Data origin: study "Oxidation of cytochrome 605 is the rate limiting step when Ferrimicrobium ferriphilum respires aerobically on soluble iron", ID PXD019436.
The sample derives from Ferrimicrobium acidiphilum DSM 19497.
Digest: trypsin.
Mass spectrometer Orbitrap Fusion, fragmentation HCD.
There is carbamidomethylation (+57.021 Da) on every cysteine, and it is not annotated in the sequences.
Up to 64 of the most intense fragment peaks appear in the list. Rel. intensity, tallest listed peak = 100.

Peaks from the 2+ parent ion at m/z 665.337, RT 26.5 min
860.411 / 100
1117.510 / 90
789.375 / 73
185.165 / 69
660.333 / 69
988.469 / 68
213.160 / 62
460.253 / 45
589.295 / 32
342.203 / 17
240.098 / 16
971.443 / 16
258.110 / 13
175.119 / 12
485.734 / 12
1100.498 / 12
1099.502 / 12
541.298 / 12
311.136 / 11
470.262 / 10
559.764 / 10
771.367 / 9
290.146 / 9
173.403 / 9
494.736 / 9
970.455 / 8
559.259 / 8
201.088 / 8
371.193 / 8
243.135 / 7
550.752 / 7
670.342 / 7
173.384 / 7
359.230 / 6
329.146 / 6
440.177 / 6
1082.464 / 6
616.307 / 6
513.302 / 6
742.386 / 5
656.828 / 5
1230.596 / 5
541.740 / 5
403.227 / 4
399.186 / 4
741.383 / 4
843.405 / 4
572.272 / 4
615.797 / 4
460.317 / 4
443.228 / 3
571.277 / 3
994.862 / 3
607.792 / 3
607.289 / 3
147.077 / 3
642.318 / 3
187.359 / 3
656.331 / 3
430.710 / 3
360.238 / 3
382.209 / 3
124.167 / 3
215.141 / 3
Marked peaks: y1 +R at 175.119 | y2 +D at 290.146 | y3 +L at 403.227 | y4 +G at 460.253 | y5 +E at 589.295 | y6 +A at 660.333 | y7 +E at 789.375 | y8 +A at 860.411 | y8++ at 430.710 | y9 +Q at 988.469 | y9++ at 494.736 | y10 +E at 1117.510 | y10++ at 559.259 | y11 +L at 1230.596 | y11++ at 615.797 | b2 +VL at 213.160 | b3 +E at 342.203 | b4 +Q at 470.262 | b5 +A at 541.298 | b6 +E at 670.342 | b7 +A at 741.383 | y4-NH3 at 443.228 | y5-NH3 at 572.272 | y6-H2O at 642.318 | y7-H2O at 771.367 | y9-H2O at 970.455 | y9-NH3 at 971.443 | y9-H2O++ at 485.734 | y10-H2O at 1099.502 | y10-NH3++ at 550.752 | y11-NH3++ at 607.289 | a2 at 185.165 | a5 at 513.302 | precursor-H2O++ at 656.331 | precursor-NH3++ at 656.828 | internal AE at 201.088 | internal LE-CO at 215.141 | internal EQ-H2O at 240.098 | internal LE at 243.135 | internal EQ at 258.110 | internal EQA-H2O at 311.136 | internal EQA at 329.146 | internal LEQ at 371.193 | y10++ isotope at 559.764 | y11-NH3++ isotope at 607.792 | y10-H2O isotope at 1100.498
Best candidate: VLEQAEAEGLDR - 0.99
Modifications: none | Formula: C55H92N16O22 | Monoisotopic mass: 1328.6572 Da | Protein: 3-isopropylmalate dehydratase large subunit (leuC, A0A0D8FWY7) | Organism: Ferrimicrobium acidiphilum